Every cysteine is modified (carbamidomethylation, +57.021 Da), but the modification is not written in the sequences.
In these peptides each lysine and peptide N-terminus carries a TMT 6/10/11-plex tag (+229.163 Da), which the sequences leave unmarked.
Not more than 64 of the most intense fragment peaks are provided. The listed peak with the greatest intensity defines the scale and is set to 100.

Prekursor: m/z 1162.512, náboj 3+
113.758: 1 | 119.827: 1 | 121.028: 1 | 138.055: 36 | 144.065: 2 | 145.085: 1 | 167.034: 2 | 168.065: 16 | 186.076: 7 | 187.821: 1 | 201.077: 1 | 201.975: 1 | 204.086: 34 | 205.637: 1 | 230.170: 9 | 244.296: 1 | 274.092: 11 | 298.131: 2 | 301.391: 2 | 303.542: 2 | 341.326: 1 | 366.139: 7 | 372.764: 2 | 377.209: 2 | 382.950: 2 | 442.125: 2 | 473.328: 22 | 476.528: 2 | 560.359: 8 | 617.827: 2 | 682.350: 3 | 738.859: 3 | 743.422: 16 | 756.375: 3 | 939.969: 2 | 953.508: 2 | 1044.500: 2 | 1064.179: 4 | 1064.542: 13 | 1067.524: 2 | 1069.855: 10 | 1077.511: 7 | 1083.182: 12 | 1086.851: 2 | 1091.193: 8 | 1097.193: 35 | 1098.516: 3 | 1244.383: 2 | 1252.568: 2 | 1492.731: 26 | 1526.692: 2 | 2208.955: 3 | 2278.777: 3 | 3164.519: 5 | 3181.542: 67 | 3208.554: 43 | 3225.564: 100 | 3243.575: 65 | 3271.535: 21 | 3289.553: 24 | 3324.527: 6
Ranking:
1. IERDS[Phospho]REHEEPTTS[Phospho]EM[Oxidation]AEETYSPK (0.30)
2. IERDS[Phospho]REHEEPTTSEM[Oxidation]AEET[Phospho]YSPK (0.20)
3. IERDS[Phospho]REHEEPTT[Phospho]SEM[Oxidation]AEETYSPK (0.15)
4. IERDS[Phospho]REHEEPT[Phospho]TSEM[Oxidation]AEETYSPK (0.15)
Same sequence; the site is what is uncertain.
Source protein: Insulin-like growth factor-binding protein 5 (IGFBP5, P24593) | Taxon: Homo sapiens | Observed mass: 3484.514 Da
Fragment assignments under the best match:
ion	m/z
b10-H3PO4	1492.731
y2	473.328
b4	743.422
y7-H2O	1064.542
intact tag	230.170
y3	560.359
b9-H3PO4++	682.350
y6	953.508
b8-H3PO4++	617.827

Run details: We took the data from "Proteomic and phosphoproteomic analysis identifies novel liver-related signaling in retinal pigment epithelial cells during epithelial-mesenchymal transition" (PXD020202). Sample source (organism): Homo sapiens. Conditions of this sample: strain: hiPSC-derived retinal pigment epithelium (from IMR-90 fibroblast iPSCs); material: cells. Protease for the digest: trypsin. For these measurements the instrument was Q Exactive. Peaks come from MaxQuant's processed lists, in which most multiply charged fragments are given as 1+.